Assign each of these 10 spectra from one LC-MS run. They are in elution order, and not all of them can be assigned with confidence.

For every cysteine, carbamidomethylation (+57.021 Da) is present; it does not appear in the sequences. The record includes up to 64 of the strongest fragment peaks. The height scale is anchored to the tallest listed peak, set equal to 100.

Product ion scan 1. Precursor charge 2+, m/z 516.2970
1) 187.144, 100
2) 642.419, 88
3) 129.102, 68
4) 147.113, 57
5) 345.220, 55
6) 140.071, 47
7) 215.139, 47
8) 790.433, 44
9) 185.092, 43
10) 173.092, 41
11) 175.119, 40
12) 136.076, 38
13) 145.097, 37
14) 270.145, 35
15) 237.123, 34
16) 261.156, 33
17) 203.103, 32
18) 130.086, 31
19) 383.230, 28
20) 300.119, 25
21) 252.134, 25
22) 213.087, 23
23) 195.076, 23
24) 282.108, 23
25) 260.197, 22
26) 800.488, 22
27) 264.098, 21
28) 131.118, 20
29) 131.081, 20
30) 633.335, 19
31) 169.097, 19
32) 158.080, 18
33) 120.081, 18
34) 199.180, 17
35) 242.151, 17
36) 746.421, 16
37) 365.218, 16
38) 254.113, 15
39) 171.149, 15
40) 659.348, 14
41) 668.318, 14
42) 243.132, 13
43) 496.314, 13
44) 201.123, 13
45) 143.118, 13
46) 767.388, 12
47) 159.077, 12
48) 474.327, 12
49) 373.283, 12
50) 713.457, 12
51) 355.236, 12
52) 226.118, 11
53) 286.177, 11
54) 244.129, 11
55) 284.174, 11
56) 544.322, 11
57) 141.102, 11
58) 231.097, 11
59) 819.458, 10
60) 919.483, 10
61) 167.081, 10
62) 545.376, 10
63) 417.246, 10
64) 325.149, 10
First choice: ETSAPATILK at M+1
Estimated confidence: probable
Could also be: none close
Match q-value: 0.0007
Peaks accounted for: 129.102: y1-H2O, 130.086: y1-NH3, 147.113: y1, 203.103: a2, 213.087: b2-H2O, 231.097: b2, 252.134: PAT-H2O internal, 260.197: y2, 270.145: PAT internal, 286.177: ATI internal, 300.119: b3-H2O, 373.283: y3, 383.230: PATI internal, 474.327: y4, 496.314: PATIL internal, 642.419: y6, 713.457: y7, 800.488: y8

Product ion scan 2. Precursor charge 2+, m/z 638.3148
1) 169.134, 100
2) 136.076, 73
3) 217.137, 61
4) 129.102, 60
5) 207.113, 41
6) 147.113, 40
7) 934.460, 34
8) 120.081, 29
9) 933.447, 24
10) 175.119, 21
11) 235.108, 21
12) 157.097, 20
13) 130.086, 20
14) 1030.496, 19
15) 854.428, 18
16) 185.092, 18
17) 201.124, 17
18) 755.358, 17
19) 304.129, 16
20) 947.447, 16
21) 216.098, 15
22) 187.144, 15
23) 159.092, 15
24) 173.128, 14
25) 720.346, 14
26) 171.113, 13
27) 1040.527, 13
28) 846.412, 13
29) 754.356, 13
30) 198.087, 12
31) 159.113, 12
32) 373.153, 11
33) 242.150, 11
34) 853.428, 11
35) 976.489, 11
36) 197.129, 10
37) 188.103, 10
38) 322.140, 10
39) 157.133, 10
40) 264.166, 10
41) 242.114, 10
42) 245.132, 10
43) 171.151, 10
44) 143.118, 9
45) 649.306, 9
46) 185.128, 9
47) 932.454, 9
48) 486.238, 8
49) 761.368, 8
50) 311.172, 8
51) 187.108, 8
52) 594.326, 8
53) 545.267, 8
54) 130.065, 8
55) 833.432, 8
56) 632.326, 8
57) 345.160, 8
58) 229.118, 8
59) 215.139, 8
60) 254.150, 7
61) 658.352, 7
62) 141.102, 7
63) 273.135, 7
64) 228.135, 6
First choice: AYSVVCGSFGVK at M+2
Estimated confidence: probable
Could also be: none close
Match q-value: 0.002
Peaks accounted for: 120.081: Imm-F, 129.102: y1-H2O, 130.086: y1-NH3, 136.076: Imm-Y, 147.113: y1, 207.113: a2, 235.108: b2, 304.129: b3-H2O, 322.140: b3, 594.326: y6, 754.356: y7, 755.358: y7 iso1, 853.428: y8, 854.428: y8 iso1

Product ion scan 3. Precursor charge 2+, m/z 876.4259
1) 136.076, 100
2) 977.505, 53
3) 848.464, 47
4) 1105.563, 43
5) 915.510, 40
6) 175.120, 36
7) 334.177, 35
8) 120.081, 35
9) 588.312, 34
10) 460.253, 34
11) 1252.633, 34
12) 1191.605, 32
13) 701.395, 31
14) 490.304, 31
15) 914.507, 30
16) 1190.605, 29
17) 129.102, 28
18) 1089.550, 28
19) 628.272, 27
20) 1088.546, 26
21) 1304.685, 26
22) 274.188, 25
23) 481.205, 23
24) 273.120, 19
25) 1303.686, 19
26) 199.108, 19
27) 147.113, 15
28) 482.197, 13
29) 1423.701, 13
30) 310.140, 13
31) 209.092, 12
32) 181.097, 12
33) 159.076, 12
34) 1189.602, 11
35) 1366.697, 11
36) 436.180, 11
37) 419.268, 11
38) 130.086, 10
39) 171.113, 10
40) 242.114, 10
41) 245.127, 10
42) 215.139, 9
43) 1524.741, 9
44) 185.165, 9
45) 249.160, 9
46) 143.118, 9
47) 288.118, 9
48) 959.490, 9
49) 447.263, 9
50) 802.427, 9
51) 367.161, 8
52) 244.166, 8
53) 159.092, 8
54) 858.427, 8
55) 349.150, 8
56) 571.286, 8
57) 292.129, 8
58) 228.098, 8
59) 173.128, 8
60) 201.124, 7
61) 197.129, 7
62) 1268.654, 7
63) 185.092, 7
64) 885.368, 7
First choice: EPTGNFQEFLQGEVR at M+1
Estimated confidence: favoured
Could also be: EPTGNFQEFIQGEVR at M+1 - outside chance
Peaks accounted for under the best match: 120.081: Imm-F, 159.076: TG internal, 175.120: y1, 199.108: a2, 209.092: b2-H2O, 273.120: TGN internal, 274.188: y2, 310.140: b3-H2O, 367.161: b4-H2O, 460.253: y4, 481.205: b5-H2O, 571.286: y5-NH3, 588.312: y5, 628.272: b6-H2O, 701.395: y6, 848.464: y7, 885.368: b8-H2O, 959.490: y8-H2O, 977.505: y8, 1088.546: y9-NH3, 1089.550: y9-NH3 iso1, 1105.563: y9, 1252.633: y10, 1423.701: y12, 1524.741: y13

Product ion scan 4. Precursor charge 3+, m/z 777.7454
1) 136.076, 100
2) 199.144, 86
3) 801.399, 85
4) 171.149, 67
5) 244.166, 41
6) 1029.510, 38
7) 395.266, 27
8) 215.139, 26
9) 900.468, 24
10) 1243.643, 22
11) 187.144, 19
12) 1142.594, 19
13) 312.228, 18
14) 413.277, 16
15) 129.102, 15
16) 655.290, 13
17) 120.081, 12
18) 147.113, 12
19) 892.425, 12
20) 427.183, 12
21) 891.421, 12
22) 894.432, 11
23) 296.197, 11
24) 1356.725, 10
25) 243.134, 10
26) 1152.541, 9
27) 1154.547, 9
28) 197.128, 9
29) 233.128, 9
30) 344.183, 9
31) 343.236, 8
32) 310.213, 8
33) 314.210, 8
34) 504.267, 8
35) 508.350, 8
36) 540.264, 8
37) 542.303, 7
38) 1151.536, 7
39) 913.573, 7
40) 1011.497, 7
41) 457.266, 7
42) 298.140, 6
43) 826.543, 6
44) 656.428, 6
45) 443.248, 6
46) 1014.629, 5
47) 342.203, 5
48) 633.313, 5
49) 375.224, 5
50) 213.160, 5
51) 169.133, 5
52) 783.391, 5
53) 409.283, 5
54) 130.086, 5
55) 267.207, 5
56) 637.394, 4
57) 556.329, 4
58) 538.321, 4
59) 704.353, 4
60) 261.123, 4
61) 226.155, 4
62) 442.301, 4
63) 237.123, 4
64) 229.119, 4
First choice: KGQVEFSDPYYTSGLTIVVPK at M+3
Estimated confidence: secure
Could also be: none close
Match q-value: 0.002
Peaks accounted for: 120.081: Imm-F, 129.102: y1-H2O, 130.086: y1-NH3, 136.076: Imm-Y, 147.113: y1, 226.155: y2-H2O, 244.166: y2, 296.197: VVP internal, 312.228: IVV internal, 314.210: TIV internal, 343.236: y3, 409.283: IVVP internal, 413.277: TIVV internal, 442.301: y4, 542.303: b5, 656.428: y6, 826.543: y8, 891.421: b8, 892.425: b8 iso1, 913.573: y9, 1014.629: y10, 1151.536: b10, 1152.541: b10 iso1

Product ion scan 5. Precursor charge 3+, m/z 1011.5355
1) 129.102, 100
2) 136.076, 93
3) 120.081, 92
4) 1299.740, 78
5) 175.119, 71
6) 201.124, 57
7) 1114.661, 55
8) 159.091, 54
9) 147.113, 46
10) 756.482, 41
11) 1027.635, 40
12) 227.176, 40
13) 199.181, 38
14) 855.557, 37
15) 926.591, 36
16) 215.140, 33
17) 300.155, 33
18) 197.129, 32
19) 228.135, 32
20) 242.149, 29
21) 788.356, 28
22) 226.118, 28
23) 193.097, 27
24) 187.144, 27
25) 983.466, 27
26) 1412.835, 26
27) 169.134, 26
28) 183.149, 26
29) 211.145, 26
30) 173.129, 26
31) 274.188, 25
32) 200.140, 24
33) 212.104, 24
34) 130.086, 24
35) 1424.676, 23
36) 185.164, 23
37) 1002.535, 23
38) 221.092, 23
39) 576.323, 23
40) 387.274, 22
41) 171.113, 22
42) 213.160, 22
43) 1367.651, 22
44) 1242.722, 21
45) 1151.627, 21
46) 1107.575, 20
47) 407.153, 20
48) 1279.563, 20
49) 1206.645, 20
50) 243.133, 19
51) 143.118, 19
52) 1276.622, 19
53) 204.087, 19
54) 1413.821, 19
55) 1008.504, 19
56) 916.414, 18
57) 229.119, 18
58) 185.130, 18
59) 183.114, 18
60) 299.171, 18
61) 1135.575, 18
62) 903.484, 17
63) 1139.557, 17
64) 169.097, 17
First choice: ILLYYDKEIPYSVEVVVEQFKEEAK at M+1
Estimated confidence: probable
Could also be: none close
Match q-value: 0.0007
Peaks accounted for: 120.081: Imm-F, 129.102: y1-H2O, 130.086: y1-NH3, 136.076: Imm-Y, 147.113: y1, 199.181: a2, 200.140: y2-H2O, 201.124: y2-NH3, 227.176: b2, 576.323: b9(2+), 1008.504: y8, 1107.575: y9, 1151.627: b9, 1206.645: y10

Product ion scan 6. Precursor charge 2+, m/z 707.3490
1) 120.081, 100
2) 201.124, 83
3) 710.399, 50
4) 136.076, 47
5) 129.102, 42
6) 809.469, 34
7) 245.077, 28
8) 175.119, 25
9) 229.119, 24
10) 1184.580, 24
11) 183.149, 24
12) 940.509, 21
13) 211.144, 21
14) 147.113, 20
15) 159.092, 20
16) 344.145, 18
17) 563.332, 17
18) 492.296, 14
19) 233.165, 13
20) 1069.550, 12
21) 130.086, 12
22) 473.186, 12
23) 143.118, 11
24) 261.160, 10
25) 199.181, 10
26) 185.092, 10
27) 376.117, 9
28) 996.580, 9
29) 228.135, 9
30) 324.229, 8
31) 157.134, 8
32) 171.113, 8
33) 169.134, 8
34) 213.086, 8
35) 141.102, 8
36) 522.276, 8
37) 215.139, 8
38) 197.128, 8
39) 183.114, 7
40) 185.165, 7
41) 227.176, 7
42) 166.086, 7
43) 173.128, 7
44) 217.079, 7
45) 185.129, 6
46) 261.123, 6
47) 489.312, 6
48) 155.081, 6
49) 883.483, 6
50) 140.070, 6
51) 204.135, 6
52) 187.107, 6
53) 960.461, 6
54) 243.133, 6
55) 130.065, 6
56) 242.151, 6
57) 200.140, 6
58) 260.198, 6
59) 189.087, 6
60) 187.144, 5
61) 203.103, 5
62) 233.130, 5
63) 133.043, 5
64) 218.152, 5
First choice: DIDEMVFAGFLR at M+1
Estimated confidence: secure
Could also be: none close
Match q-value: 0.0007
Peaks accounted for: 120.081: Imm-F, 175.119: y1, 201.124: a2, 229.119: b2, 233.165: FL-CO internal, 245.077: DE internal, 261.160: FL internal, 344.145: b3, 376.117: DEM internal, 473.186: b4, 492.296: y4, 563.332: y5, 710.399: y6, 809.469: y7, 940.509: y8, 1069.550: y9, 1184.580: y10

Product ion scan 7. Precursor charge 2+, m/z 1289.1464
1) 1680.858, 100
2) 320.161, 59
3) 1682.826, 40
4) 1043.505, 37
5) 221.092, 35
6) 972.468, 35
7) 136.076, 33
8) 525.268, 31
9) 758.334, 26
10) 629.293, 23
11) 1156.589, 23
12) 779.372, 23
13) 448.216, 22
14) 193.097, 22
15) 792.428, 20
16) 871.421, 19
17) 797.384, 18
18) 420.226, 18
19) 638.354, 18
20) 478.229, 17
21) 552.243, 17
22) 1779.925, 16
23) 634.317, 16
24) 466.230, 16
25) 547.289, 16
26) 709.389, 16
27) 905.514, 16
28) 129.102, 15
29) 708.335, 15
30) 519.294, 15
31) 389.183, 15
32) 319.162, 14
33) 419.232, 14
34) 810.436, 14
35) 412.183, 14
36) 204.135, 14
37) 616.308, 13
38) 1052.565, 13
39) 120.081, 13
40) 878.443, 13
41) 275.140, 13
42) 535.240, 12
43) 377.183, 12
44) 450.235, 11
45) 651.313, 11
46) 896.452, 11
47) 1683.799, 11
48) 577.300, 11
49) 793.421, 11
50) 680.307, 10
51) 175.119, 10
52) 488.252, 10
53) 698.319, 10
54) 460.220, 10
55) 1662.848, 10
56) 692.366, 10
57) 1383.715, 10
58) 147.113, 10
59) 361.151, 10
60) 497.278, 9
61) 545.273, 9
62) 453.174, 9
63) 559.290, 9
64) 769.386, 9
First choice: GYVVGASYVPAENILATIEYFDGK at M+1
Estimated confidence: secure
Could also be: none close
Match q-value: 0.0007
Peaks accounted for: 120.081: Imm-F, 129.102: y1-H2O, 136.076: Imm-Y, 147.113: y1, 193.097: a2, 204.135: y2, 221.092: b2, 319.162: y3, 320.161: b3, 412.183: PAEN internal, 419.232: b4, 448.216: y4-H2O, 466.230: y4, 519.294: a6, 525.268: PAENI internal, 547.289: b6, 616.308: b7-H2O, 629.293: y5, 634.317: b7, 638.354: PAENIL internal, 692.366: y12(2+), 758.334: y6, 769.386: a8, 779.372: b8-H2O, 797.384: b8, 871.421: y7, 878.443: b9-H2O, 896.452: b9, 972.468: y8, 1043.505: y9, 1156.589: y10, 1383.715: y12, 1662.848: y15-H2O, 1680.858: y15, 1779.925: y16

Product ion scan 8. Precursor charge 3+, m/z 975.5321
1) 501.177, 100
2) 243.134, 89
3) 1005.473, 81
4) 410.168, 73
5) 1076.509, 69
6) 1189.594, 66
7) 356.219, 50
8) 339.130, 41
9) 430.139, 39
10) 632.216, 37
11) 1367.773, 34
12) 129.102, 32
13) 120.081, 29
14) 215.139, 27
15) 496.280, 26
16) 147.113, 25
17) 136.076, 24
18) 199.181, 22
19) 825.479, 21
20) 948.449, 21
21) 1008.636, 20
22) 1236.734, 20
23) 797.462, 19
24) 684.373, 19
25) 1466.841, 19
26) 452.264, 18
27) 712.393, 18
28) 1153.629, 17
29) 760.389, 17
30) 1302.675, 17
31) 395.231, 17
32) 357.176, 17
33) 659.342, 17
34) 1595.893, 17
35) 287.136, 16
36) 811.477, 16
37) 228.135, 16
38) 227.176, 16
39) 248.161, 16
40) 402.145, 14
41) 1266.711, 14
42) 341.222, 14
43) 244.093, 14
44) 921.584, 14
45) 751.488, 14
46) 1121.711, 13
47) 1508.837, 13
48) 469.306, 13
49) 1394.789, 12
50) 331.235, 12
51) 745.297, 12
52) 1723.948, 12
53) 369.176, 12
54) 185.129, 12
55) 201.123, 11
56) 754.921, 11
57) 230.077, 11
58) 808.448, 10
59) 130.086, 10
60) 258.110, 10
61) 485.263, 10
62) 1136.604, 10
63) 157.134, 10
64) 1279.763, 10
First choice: IEIIENLLNKVDNLIIAGGMTYTFTK at M+1
Estimated confidence: secure
Could also be: none close
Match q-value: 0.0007
Peaks accounted for: 120.081: Imm-F, 129.102: y1-H2O, 130.086: y1-NH3, 136.076: Imm-Y, 147.113: y1, 157.134: IA-CO internal, 185.129: IA internal, 199.181: II-CO internal, 215.139: a2, 227.176: II internal, 228.135: NL internal, 230.077: DN internal, 243.134: b2, 244.093: EN internal, 248.161: y2, 341.222: NLL internal, 356.219: b3, 357.176: IEN internal, 395.231: y3, 469.306: b4, 485.263: EIIE internal, 496.280: y4, 659.342: y5, 712.393: b6, 754.921: b13(2+), 760.389: y6, 808.448: b7-NH3, 825.479: b7, 948.449: y8, 1005.473: y9, 1076.509: y10, 1189.594: y11, 1279.763: b11, 1302.675: y12, 1394.789: b12, 1508.837: b13

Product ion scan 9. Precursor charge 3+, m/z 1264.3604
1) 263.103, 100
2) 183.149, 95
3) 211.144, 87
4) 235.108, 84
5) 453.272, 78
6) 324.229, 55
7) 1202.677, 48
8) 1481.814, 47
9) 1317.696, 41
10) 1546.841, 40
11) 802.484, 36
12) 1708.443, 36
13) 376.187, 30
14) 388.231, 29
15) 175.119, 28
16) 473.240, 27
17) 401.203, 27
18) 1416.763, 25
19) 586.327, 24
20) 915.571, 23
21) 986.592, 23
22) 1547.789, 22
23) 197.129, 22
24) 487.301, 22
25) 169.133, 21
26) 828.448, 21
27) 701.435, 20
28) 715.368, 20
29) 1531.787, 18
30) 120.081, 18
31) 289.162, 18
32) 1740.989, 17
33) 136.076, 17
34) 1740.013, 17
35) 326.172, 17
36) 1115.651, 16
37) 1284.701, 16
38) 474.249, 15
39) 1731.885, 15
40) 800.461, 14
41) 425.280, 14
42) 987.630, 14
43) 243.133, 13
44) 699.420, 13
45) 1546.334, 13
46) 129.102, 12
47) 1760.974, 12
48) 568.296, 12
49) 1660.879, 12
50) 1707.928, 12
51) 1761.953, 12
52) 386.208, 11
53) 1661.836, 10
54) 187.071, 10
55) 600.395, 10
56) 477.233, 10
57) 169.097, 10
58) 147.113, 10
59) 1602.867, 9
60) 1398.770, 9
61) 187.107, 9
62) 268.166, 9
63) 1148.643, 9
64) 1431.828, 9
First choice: DFLPILEPAVQSGRPLLVIAEDVDSEALTTLVVNR at M+1
Estimated confidence: secure
Could also be: none close
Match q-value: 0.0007
Peaks accounted for: 120.081: Imm-F, 169.097: PA internal, 175.119: y1, 183.149: LP-CO internal, 211.144: LP internal, 235.108: a2, 243.133: LE internal, 263.103: b2, 268.166: PAV internal, 289.162: y2, 324.229: LPI internal, 376.187: b3, 388.231: y3, 401.203: SEAL internal, 453.272: PILE internal, 473.240: b4, 487.301: y4, 586.327: b5, 699.420: b6, 701.435: y6, 800.461: a7, 802.484: y7, 828.448: b7, 915.571: y8, 986.592: y9, 1115.651: y10, 1202.677: y11, 1317.696: y12, 1398.770: y13-H2O, 1416.763: y13, 1481.814: y28(2+), 1531.787: y14, 1546.334: y29(2+), 1546.841: y29(2+) iso1, 1602.867: y30(2+), 1707.928: y32(2+), 1708.443: y32(2+) iso1, 1731.885: y16

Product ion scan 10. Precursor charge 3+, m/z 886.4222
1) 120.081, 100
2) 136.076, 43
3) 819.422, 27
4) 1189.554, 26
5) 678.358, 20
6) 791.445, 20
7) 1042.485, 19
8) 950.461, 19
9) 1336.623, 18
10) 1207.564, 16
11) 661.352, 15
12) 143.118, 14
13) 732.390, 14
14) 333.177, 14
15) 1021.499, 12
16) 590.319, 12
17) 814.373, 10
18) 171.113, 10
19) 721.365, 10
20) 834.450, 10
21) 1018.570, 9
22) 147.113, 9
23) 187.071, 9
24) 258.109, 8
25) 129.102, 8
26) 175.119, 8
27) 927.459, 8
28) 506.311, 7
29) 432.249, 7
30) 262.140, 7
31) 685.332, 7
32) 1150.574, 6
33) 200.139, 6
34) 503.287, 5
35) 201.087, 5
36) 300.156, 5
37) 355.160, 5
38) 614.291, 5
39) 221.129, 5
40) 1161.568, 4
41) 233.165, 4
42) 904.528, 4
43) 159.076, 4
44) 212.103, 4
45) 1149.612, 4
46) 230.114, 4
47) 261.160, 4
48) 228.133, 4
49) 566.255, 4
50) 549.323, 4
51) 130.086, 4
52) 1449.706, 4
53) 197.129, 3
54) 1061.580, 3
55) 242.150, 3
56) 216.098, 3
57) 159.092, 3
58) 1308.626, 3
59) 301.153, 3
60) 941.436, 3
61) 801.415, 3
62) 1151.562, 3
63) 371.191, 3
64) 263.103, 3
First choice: TFDIHAEIDFFLGEAMSAASAVADK at M+1
Estimated confidence: secure
Could also be: none close
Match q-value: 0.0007
Peaks accounted for: 120.081: Imm-F, 129.102: y1-H2O, 130.086: y1-NH3, 143.118: LG-CO internal, 147.113: y1, 159.076: SA internal, 171.113: LG internal, 187.071: GE internal, 201.087: AE internal, 212.103: SAA-H2O internal, 221.129: a2, 230.114: SAA internal, 233.165: FL-CO internal, 242.150: AVA internal, 258.109: GEA internal, 261.160: FL internal, 262.140: y2, 263.103: FD internal, 300.156: LGE internal, 301.153: AASA internal, 333.177: y3, 371.191: LGEA internal, 432.249: y4, 503.287: y5, 590.319: y6, 614.291: b5, 661.352: y7, 685.332: b6, 732.390: y8, 801.415: y9-H2O, 814.373: b7, 819.422: y9, 927.459: b8, 950.461: y10, 1021.499: y11, 1042.485: b9, 1189.554: b10, 1207.564: y13, 1308.626: a11, 1336.623: b11, 1449.706: b12

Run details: Proteolysis: trypsin. Measured on Q Exactive HF (HCD).